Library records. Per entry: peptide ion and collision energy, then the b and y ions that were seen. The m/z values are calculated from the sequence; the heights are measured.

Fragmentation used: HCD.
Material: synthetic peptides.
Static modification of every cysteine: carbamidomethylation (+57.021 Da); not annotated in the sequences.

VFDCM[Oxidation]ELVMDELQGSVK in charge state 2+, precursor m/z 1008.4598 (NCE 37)
BEGIN PEAKS
(147.1128,65) (y1)
(246.1812,22) (y2)
(247.1441,50) (b2)
(333.2133,36) (y3)
(362.1711,31) (b3)
(390.2347,100) (y4)
(518.2933,67) (y5)
(631.3774,43) (y6)
(760.4199,38) (y7)
(875.4469,39) (y8)
(1006.4874,80) (y9)
(1105.5558,61) (y10)
(1218.6399,26) (y11)
END PEAKS

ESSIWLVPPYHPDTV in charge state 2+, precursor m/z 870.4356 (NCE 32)
BEGIN PEAKS
(110.0706,5) (immonium H)
(217.0819,2) (b2)
(304.1139,5) (b3)
(417.1980,3) (b4)
(431.2137,6) (y4)
(568.2725,8) (y5)
(603.2773,3) (b5)
(716.3614,5) (b6)
(828.3887,4) (y7)
(925.4414,100) (y8)
(1024.5098,11) (y9)
(1137.5939,4) (y10)
(1323.6732,5) (y11)
END PEAKS

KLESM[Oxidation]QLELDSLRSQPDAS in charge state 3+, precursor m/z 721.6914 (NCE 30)
BEGIN PEAKS
(106.0499,17) (y1)
(177.0870,18) (y2)
(242.1863,23) (b2)
(367.1811,10) (b6(2+))
(389.1667,34) (y4)
(488.2444,9) (b8(2+))
(733.3549,26) (b6)
(780.4085,19) (b13(2+))
(823.9246,12) (b14(2+))
(846.4390,19) (b7)
(873.4424,18) (y8)
(887.9538,100) (b15(2+))
(960.4745,14) (y9)
(975.4816,25) (b8)
(993.9937,72) (b17(2+))
(1029.5122,14) (b18(2+))
(1075.5015,24) (y10)
END PEAKS

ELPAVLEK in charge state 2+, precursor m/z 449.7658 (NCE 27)
BEGIN PEAKS
(147.1128,4) (y1)
(243.1339,8) (b2)
(276.1554,3) (y2)
(328.7025,100) (y6(2+))
(340.1867,1) (b3)
(385.2445,1) (y7(2+))
(389.2395,10) (y3)
(411.2238,1) (b4)
(488.3079,8) (y4)
(510.2922,5) (b5)
(559.3450,11) (y5)
(656.3978,57) (y6)
(769.4818,1) (y7)
END PEAKS

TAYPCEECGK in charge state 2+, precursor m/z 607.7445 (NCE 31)
BEGIN PEAKS
(147.1128,1) (y1)
(173.0921,21) (b2)
(204.1343,2) (y2)
(336.1554,6) (b3)
(364.1649,7) (y3)
(391.6440,2) (y6(2+))
(440.1704,75) (y7(2+))
(493.2075,5) (y4)
(521.7021,33) (y8(2+))
(622.2501,8) (y5)
(782.2808,19) (y6)
(879.3335,100) (y7)
(1042.3969,15) (y8)
(1113.4340,1) (y9)
END PEAKS

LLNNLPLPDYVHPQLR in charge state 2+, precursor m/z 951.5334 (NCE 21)
BEGIN PEAKS
(175.1190,5) (y1)
(227.1754,2) (b2)
(288.2030,1) (y2)
(341.2183,7) (b3)
(455.2613,25) (b4)
(513.3143,40) (y4)
(562.7960,3) (y9(2+))
(568.3453,60) (b5)
(650.3733,17) (y5)
(665.3981,3) (b6)
(667.8644,14) (y11(2+))
(724.4064,6) (y12(2+))
(749.4417,3) (y6)
(778.4822,14) (b7)
(781.4279,3) (y13(2+))
(838.4493,13) (y14(2+))
(894.9914,2) (y15(2+))
(912.5050,9) (y7)
(990.5618,3) (b9)
(1027.5320,1) (y8)
(1124.5847,33) (y9)
(1153.6252,1) (b10)
(1237.6688,3) (y10)
(1252.6936,3) (b11)
(1334.7216,100) (y11)
(1389.7526,15) (b12)
(1447.8057,2) (y12)
(1561.8485,2) (y13)
(1727.9479,2) (b15)
END PEAKS

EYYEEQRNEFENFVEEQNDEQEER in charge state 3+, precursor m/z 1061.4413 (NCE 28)
BEGIN PEAKS
(175.1190,21) (y1)
(293.1132,36) (b2)
(304.1616,23) (y2)
(433.2041,23) (y3)
(456.1765,7) (b3)
(524.2205,7) (y8(2+))
(561.2627,25) (y4)
(585.2191,6) (b4)
(621.2571,8) (b9(2+))
(653.2631,7) (y10(2+))
(690.3053,31) (y5)
(694.7913,8) (b10(2+))
(702.7973,5) (y11(2+))
(714.2617,4) (b5)
(759.3126,17) (b11(2+))
(776.3315,3) (y12(2+))
(805.3323,31) (y6)
(816.3340,31) (b12(2+))
(889.8683,56) (b13(2+))
(919.3752,70) (y7)
(939.4025,4) (b14(2+))
(998.4214,9) (b7)
(1047.4337,50) (y8)
(1112.4644,9) (b8)
(1171.0018,5) (y18(2+))
(1176.4763,56) (y9)
(1241.5070,23) (b9)
(1305.5189,100) (y10)
(1388.5753,20) (b10)
(1404.5874,39) (y11)
(1517.6179,15) (b11)
(1551.6558,7) (y12)
(1631.6609,8) (b12)
(1665.6987,4) (y13)
(1778.7292,8) (b13)
(1877.7977,4) (b14)
END PEAKS

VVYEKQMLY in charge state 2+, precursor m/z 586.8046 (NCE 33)
BEGIN PEAKS
(182.0812,82) (y1)
(199.1441,100) (b2)
(295.1652,24) (y2)
(362.2074,9) (b3)
(374.2054,3) (b6(2+))
(406.2046,2) (y6(2+))
(426.2057,1) (y3)
(439.7257,1) (b7(2+))
(487.7362,2) (y7(2+))
(491.2500,11) (b4)
(554.2643,7) (y4)
(619.3450,10) (b5)
(682.3593,44) (y5)
(747.4036,44) (b6)
(811.4019,18) (y6)
(878.4440,36) (b7)
(974.4652,56) (y7)
(991.5281,8) (b8)
(1073.5336,6) (y8)
END PEAKS

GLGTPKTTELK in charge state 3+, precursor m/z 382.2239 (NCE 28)
BEGIN PEAKS
(147.1128,25) (y1)
(171.1128,25) (b2)
(228.1343,1) (b3)
(260.1969,45) (y2)
(360.2185,3) (y6(2+))
(389.2395,2) (y3)
(408.7449,100) (y7(2+))
(459.2687,7) (y8(2+))
(487.7795,36) (y9(2+))
(490.2871,7) (y4)
(591.3348,29) (y5)
(719.4298,16) (y6)
(816.4825,31) (y7)
END PEAKS

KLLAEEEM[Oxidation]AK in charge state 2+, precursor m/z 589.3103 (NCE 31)
BEGIN PEAKS
(147.1128,25) (y1)
(218.1499,11) (y2)
(242.1863,23) (b2)
(355.2704,21) (b3)
(365.1853,12) (y3)
(426.3075,12) (b4)
(494.2279,10) (y4)
(623.2705,15) (y5)
(752.3131,23) (y6)
(813.4352,6) (b7)
(823.3502,53) (y7)
(936.4343,100) (y8)
(1049.5183,47) (y9)
END PEAKS

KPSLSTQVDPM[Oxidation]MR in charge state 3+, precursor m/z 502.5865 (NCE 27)
BEGIN PEAKS
(157.0972,2) (b3(2+))
(175.1190,9) (y1)
(226.1550,5) (b2)
(275.6274,37) (y4(2+))
(306.1594,2) (y2)
(333.1409,9) (y5(2+))
(371.7083,7) (b7(2+))
(421.2425,3) (b8(2+))
(426.2711,7) (b4)
(446.7044,2) (y7(2+))
(453.1948,2) (y3)
(478.7560,3) (b9(2+))
(513.3031,12) (b5)
(550.2476,100) (y4)
(614.3508,16) (b6)
(665.2745,44) (y5)
(742.4094,58) (b7)
(764.3430,25) (y6)
(841.4778,5) (b8)
(892.4016,2) (y7)
(956.5048,5) (b9)
END PEAKS

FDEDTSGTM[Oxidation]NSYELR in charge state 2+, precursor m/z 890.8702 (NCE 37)
BEGIN PEAKS
(175.1190,63) (y1)
(263.1026,100) (b2)
(288.2030,84) (y2)
(392.1452,17) (b3)
(417.2456,31) (y3)
(464.7133,2) (y7(2+))
(507.1722,15) (b4)
(580.3090,32) (y4)
(608.2198,3) (b5)
(667.3409,43) (y5)
(781.3839,55) (y6)
(928.4193,14) (y7)
(1029.4669,9) (y8)
(1086.4884,24) (y9)
(1173.5205,21) (y10)
(1274.5681,9) (y11)
(1389.5951,5) (y12)
END PEAKS

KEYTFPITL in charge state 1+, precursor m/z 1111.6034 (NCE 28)
BEGIN PEAKS
(258.1448,5) (b2)
(421.2082,7) (b3)
(443.2864,24) (y4)
(522.2559,9) (b4)
(590.3548,21) (y5)
(669.3243,100) (b5)
(691.4025,5) (y6)
(879.4611,28) (b7)
(980.5088,26) (b8)
END PEAKS